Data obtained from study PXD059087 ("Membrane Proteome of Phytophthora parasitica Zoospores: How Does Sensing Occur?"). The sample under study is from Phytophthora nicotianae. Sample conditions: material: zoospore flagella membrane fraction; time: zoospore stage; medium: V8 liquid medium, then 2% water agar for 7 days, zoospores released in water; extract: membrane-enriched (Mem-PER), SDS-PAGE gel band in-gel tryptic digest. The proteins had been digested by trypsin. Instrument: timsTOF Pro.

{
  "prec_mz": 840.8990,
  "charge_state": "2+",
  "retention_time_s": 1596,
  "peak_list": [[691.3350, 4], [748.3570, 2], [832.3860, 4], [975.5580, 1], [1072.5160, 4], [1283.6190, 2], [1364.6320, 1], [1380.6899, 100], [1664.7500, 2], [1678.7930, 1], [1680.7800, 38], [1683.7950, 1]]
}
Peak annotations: 1072.5160: y9; 1283.6190: y11; 832.3860: p-NH3 2+; 1680.7800: p
Sequence: WNPPNPDVMTQPER (about even)
Observed mass: 1679.783 Da